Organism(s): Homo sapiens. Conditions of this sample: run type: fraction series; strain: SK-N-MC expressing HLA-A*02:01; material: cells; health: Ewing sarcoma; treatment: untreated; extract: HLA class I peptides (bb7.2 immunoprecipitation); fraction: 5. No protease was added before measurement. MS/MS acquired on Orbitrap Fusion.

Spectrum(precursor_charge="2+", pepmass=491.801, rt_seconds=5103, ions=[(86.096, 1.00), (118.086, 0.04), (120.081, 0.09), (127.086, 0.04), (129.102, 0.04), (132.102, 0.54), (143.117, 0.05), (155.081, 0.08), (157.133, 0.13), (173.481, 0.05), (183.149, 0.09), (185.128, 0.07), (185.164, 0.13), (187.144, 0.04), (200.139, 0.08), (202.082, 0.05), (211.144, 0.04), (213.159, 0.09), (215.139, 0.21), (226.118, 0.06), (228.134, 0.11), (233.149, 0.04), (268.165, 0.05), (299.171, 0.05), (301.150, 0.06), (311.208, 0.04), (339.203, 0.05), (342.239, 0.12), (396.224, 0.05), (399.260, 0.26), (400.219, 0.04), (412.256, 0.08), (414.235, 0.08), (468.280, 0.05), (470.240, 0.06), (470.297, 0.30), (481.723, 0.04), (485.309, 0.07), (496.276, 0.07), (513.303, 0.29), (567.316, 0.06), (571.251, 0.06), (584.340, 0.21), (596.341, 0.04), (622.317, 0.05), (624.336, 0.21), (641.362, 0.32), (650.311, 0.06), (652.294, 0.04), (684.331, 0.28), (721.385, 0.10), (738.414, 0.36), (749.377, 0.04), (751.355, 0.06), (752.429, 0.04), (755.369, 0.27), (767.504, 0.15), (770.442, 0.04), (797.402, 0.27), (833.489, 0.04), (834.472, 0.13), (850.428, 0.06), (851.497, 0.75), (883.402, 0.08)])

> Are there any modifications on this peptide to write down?
No, there is none to report.

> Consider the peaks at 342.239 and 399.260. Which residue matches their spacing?
That is a gap of 57.021, so it matches glycine (G) (residue mass 57.021).

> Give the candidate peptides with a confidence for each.
VLSNVAGPLL, probability 0.99

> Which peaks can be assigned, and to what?
* 86.096 = imm L/I
* 127.086 = int GP-CO
* 132.102 = y1
* 155.081 = int GP
* 183.149 = int PL-CO
* 185.164 = a2
* 202.082 = int SN
* 211.144 = int PL
* 213.159 = b2
* 226.118 = int AGP
* 228.134 = int VAG
* 268.165 = int GPL
* 301.150 = int SNV
* 339.203 = int AGPL
* 342.239 = y3
* 396.224 = b4-H2O
* 399.260 = y4
* 414.235 = b4
* 470.297 = y5
* 485.309 = a5
* 496.276 = b5-NH3
* 513.303 = b5
* 567.316 = b6-NH3
* 584.340 = b6
* 624.336 = b7-NH3
* 641.362 = b7
* 721.385 = b8-NH3
* 738.414 = b8
* 752.429 = y8-H2O
* 770.442 = y8
* 833.489 = b9-H2O
* 834.472 = b9-NH3
* 851.497 = b9

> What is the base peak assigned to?
m/z 86.096 is labelled imm L/I, which refers to the immonium ion of leucine or isoleucine.

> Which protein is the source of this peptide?
Peroxisomal leader peptide-processing protease (TYSND1, Q2T9J0), residues 242 to 251.

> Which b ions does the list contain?
b2, b4, b5, b6, b7, b8 and b9.

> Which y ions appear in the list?
y1, y3, y4, y5 and y8.